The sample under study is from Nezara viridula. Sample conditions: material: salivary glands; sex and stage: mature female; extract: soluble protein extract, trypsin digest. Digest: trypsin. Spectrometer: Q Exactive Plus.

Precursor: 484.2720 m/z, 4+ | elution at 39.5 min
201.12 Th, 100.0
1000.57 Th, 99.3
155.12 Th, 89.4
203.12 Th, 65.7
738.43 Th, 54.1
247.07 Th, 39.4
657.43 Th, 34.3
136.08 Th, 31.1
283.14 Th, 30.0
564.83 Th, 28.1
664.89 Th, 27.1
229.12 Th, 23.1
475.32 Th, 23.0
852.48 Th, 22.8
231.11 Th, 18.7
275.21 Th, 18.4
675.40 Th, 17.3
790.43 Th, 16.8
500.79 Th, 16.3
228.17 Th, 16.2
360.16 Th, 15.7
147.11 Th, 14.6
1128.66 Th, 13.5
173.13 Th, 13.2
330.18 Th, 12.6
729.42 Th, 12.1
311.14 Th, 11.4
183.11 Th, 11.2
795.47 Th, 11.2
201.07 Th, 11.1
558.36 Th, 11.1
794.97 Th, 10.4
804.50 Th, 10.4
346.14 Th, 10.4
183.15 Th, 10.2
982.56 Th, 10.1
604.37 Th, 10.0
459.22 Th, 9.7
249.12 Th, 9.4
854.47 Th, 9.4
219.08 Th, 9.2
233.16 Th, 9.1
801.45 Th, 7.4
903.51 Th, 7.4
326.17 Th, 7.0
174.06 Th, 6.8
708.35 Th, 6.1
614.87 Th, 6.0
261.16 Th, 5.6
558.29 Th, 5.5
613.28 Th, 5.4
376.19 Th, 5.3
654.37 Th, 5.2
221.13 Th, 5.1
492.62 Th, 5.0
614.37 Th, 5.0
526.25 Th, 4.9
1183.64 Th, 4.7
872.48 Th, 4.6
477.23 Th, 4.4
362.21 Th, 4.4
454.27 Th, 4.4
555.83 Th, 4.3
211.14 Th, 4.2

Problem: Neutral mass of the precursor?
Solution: Mass (neutral) 1933.059 Da, computed as (m/z − 1.00728) × 4.

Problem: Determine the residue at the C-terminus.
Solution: Lysine (K).

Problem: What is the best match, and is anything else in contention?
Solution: VMDLFTVKPIDAESIKK, 99%

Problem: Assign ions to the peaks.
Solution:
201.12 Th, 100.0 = internal-TV
1000.57 Th, 99.3 = y9
155.12 Th, 89.4 = none
203.12 Th, 65.7 = a2
738.43 Th, 54.1 = y13++
247.07 Th, 39.4 = internal-MD
657.43 Th, 34.3 = none
136.08 Th, 31.1 = none
283.14 Th, 30.0 = none
564.83 Th, 28.1 = y10++
664.89 Th, 27.1 = y12++
229.12 Th, 23.1 = internal-DL
475.32 Th, 23.0 = y4
852.48 Th, 22.8 = y15++
231.11 Th, 18.7 = b2
275.21 Th, 18.4 = y2
675.40 Th, 17.3 = y6
790.43 Th, 16.8 = y7
500.79 Th, 16.3 = y9++
228.17 Th, 16.2 = internal-VK
360.16 Th, 15.7 = internal-MDL
147.11 Th, 14.6 = y1
1128.66 Th, 13.5 = y10
173.13 Th, 13.2 = internal-TV-CO
330.18 Th, 12.6 = none
729.42 Th, 12.1 = y13-H2O++
311.14 Th, 11.4 = none
183.11 Th, 11.2 = internal-TV-H2O
795.47 Th, 11.2 = y14++ M+1
201.07 Th, 11.1 = none
558.36 Th, 11.1 = none
794.97 Th, 10.4 = y14++
804.50 Th, 10.4 = none
346.14 Th, 10.4 = b3
183.15 Th, 10.2 = internal-PI-CO
982.56 Th, 10.1 = y9-H2O
604.37 Th, 10.0 = y5
459.22 Th, 9.7 = b4
249.12 Th, 9.4 = internal-FT
854.47 Th, 9.4 = none
219.08 Th, 9.2 = internal-MD-CO
233.16 Th, 9.1 = internal-LF-CO
801.45 Th, 7.4 = none
903.51 Th, 7.4 = y8
326.17 Th, 7.0 = internal-PID
174.06 Th, 6.8 = none
708.35 Th, 6.1 = none
614.87 Th, 6.0 = y11++ M+1
261.16 Th, 5.6 = internal-LF
558.29 Th, 5.5 = none
613.28 Th, 5.4 = internal-PIDAES
376.19 Th, 5.3 = internal-DLF
654.37 Th, 5.2 = none
221.13 Th, 5.1 = internal-FT-CO
492.62 Th, 5.0 = y13+++
614.37 Th, 5.0 = y11++
526.25 Th, 4.9 = internal-PIDAE
1183.64 Th, 4.7 = none
872.48 Th, 4.6 = none
477.23 Th, 4.4 = internal-DLFT
362.21 Th, 4.4 = internal-LFT
454.27 Th, 4.4 = internal-KPID
555.83 Th, 4.3 = y10-H2O++
211.14 Th, 4.2 = internal-PI

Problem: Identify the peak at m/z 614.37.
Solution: The peak at m/z 614.37 is assigned to y11++, which represents the last 11 residues (VKPIDAESIKK), charge 2+.

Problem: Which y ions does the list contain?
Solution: y1, y2, y4, y5, y6, y7, y8, y9, y10, y11, y12, y13, y14 and y15.

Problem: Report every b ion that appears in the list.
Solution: b2, b3 and b4.

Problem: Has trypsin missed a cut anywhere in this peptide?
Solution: Missed cleavages: 1; C-terminal to K16.